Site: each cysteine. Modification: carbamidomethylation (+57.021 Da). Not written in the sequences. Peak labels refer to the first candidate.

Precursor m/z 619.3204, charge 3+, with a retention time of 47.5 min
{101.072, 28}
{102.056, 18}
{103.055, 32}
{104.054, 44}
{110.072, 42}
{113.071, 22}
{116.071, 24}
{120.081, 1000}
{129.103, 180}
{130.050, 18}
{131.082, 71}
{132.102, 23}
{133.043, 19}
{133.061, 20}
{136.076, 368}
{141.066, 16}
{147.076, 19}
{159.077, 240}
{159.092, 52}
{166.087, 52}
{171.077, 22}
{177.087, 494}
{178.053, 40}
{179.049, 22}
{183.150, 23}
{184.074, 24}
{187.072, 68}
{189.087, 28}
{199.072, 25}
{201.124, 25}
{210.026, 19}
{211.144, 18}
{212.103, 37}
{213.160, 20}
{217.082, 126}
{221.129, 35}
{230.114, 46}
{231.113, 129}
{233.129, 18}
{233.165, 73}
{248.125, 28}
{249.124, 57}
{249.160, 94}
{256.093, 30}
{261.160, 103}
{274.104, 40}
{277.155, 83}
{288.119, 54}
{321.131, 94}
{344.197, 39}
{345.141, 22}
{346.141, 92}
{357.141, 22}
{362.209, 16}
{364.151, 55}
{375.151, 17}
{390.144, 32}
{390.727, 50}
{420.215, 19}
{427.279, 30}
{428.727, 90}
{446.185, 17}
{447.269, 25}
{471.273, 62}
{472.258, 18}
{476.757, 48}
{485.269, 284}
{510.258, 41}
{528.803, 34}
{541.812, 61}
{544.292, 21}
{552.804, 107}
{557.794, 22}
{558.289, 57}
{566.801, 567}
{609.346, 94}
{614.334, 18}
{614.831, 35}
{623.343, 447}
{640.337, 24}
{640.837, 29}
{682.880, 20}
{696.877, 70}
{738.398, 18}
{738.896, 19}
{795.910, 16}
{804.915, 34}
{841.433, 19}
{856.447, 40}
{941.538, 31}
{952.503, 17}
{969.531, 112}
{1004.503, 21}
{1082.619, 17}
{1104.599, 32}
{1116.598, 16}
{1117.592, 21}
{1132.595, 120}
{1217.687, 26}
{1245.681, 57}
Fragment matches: 177.087 -> y2 +SA | 248.125 -> y3 +A | 427.279 -> b4 | 856.447 -> b8 | 428.727 -> b8²⁺ | 969.531 -> b9 +L | 485.269 -> b9²⁺ | 1132.595 -> b10 +Y | 566.801 -> b10²⁺ | 1245.681 -> b11 +L | 623.343 -> b11²⁺ | 696.877 -> b12²⁺ +F | 804.915 -> b14²⁺ +TD | 159.077 -> y2-H2O | 230.114 -> y3-H2O | 345.141 -> y4-H2O | 446.185 -> y5-H2O | 420.215 -> b8-NH3²⁺ | 952.503 -> b9-NH3 | 476.757 -> b9-NH3²⁺ | 557.794 -> b10-H2O²⁺ | 558.289 -> b10-NH3²⁺ | 614.334 -> b11-H2O²⁺ | 614.831 -> b11-NH3²⁺ | 738.398 -> b13-H2O²⁺ | 795.910 -> b14-H2O²⁺ | 941.538 -> a9 | 1104.599 -> a10 | 1217.687 -> a11 | 187.072 -> int DA | 189.087 -> int TD-CO | 199.072 -> int TD-H2O | 212.103 -> int PN | 217.082 -> int TD | 221.129 -> int FT-CO | 231.113 -> int FT-H2O | 233.165 -> int LF-CO | 249.124 -> int FT | 249.160 -> int LY-CO | 256.093 -> int DAS-H2O | 261.160 -> int LF | 274.104 -> int DAS | 277.155 -> int LY | 288.119 -> int TDA | 344.197 -> int LFT-H2O | 346.141 -> int FTD-H2O | 362.209 -> int LFT | 364.151 -> int FTD | 375.151 -> int TDAS | 104.054 -> imm M | 120.081 -> imm F | 136.076 -> imm Y | 738.896 -> b13-H2O²⁺ isotope
Putative IDs:
- KAARPNSMLYLFTDASA (high, 99%)
Observed mass: 1854.939 Da
Residues the ladder does not order: K1-R4, P5-M8, T13-D14, S16-A17

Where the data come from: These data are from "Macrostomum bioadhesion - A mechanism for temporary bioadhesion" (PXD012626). Source species: Macrostomum lignano. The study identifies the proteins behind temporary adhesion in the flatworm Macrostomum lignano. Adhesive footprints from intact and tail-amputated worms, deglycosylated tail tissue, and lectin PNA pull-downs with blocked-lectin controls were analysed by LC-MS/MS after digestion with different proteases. Conditions of this sample: strain: DV1; material: tail tissue; extract: deglycosylated. The protease used was Lys-N. Note that the data were acquired on Q Exactive with HCD fragmentation.